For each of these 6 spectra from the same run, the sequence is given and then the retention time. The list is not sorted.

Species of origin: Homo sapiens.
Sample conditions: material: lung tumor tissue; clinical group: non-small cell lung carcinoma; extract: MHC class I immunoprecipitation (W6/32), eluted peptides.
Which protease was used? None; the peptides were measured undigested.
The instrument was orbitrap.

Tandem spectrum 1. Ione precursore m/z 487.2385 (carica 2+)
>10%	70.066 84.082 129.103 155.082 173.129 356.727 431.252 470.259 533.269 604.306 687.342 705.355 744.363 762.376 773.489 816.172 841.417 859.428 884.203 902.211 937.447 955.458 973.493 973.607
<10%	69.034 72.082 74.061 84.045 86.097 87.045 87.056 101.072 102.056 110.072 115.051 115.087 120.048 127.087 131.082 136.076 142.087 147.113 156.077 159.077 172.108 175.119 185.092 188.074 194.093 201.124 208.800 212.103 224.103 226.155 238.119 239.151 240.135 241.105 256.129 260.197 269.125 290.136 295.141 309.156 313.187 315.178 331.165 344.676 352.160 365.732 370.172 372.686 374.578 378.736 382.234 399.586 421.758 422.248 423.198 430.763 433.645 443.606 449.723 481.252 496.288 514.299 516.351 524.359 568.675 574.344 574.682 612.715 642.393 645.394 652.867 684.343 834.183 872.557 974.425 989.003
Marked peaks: y9-18 841.417 | y9 859.428 | imm P 70.066 | y6 604.306 | y8 762.376 | y7 705.355 | y5 533.269 | internal GP 155.082 | y7-18 687.342 | y8-18 744.363 | b5-18 352.160 | y3 290.136 | b4 269.125 | y8-18^2 372.686 | b3 212.103 | b6-18 423.198 | internal GP-28 127.087 | y10-18^2 449.723 | internal PGT 256.129 | b5 370.172 | internal PGT-18 238.119 | b8 684.343 | internal ASR 315.178 | internal GT 159.077 | imm T 74.061 | internal PS 185.092 | a2 87.056 | internal GT-28 131.082 | b2 115.051 | b3-18 194.093
Plausible peptides:
  GGPGTASRPSS (99%)
Elution time: 11.8 minutes

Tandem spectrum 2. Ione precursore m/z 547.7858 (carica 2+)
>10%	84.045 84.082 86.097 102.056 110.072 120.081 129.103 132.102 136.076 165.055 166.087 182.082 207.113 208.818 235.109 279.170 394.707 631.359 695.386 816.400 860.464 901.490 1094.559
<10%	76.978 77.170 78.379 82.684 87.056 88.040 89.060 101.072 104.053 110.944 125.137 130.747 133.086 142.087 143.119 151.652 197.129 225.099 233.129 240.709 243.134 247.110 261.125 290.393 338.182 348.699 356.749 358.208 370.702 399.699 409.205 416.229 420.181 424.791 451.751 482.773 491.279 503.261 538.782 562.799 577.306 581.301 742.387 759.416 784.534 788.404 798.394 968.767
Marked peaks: a2 207.113 | parent 1094.559 | imm L/I 86.097 | y7 860.464 | b7 816.400 | imm F 120.081 | b2 235.109 | imm K-17 84.082 | y5 631.359 | imm H 110.072 | y1 166.087 | y2 279.170 | imm Q-17 84.045 | y6 759.416 | b7-18 798.394 | b7-18^2 399.699 | a7 788.404 | y6-17 742.387 | y4 503.261 | y3 416.229 | internal SH 225.099 | imm Q 101.072 | parent-18^2 538.782 | internal TQK 358.208 | internal SHL 338.182
Plausible peptides:
  SFTQKSHLF (99%)
Elution time: 57.1 minutes

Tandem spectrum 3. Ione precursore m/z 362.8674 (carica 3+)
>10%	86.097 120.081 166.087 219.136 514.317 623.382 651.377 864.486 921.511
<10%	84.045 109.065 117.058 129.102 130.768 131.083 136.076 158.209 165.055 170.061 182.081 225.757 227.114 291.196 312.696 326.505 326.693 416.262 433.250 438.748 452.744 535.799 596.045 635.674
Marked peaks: imm F 120.081 | b5 651.377 | a5 623.382 | imm L/I 86.097 | b8 921.511 | b4 514.317 | y1 166.087 | b7 864.486 | b8-17^2 452.744
Plausible peptides:
  MRILHVNGF (95%)
Elution time: 73.5 minutes

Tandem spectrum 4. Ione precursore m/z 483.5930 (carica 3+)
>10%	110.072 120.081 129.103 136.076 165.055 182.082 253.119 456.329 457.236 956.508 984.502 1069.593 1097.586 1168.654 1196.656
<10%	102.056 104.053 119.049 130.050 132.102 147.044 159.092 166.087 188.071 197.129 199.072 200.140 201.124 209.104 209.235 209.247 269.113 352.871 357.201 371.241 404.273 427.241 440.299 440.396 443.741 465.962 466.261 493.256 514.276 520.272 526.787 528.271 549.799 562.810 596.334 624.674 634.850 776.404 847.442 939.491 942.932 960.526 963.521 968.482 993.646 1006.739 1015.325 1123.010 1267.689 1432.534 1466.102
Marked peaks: b8 984.502 | b9 1097.586 | y1 182.082 | imm Y 136.076 | b10 1196.656 | a9 1069.593 | a8 956.508 | imm H 110.072 | b7^2 457.236 | y2 253.119 | a10 1168.654 | b11 1267.689 | b4 514.276 | b6 776.404 | internal HA 209.104
Plausible peptides:
  KRNDYVHALVAY (99%)
Elution time: 60.6 minutes

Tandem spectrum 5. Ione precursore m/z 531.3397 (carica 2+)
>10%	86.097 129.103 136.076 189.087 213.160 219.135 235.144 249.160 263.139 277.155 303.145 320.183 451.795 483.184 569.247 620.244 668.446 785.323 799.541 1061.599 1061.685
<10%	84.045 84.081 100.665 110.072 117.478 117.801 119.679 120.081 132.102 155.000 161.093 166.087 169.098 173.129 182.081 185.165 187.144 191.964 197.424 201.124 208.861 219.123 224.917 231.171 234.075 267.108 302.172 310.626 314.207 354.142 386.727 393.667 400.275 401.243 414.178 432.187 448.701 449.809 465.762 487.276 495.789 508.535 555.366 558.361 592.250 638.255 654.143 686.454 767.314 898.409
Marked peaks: imm Y 136.076 | imm L/I 86.097 | a2 235.144 | y7 799.541 | b2 263.139 | y2-18 213.160 | imm K-17 84.081 | y8^2 449.809 | y6 686.454 | y2 231.171 | y5 558.361 | y1 132.102 | y7^2 400.275 | imm Q-17 84.045
Plausible peptides:
  YVLKKAQVL (99%)
Likely also present: YISEHEHF (2+, m/z 531.24): y1 166.087 | b2 277.155 | y2 303.145 | y3 432.187 | y4 569.247 | y6 785.323 | y7 898.409
Elution time: 50.2 minutes

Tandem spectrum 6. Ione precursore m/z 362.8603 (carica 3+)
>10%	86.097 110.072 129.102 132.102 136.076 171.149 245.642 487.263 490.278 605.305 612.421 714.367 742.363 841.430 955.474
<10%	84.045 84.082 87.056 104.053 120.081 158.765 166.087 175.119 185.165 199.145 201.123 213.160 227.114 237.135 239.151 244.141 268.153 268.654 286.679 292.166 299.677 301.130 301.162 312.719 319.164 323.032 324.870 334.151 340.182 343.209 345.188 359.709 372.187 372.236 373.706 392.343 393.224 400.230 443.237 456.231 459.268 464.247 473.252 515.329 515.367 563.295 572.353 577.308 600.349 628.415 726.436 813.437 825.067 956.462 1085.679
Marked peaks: imm L/I 86.097 | b6 742.363 | b8 955.474 | a6 714.367 | b5 605.305 | imm H 110.072 | imm Y 136.076 | b7 841.430 | y1 132.102 | b2 244.141 | b2-17 227.114 | a7 813.437 | a5 577.308 | internal HV 237.135 | b3 345.188 | internal YH 301.130 | imm N 87.056
Plausible peptides:
  SRTPYHVNL (98%)
Elution time: 51.0 minutes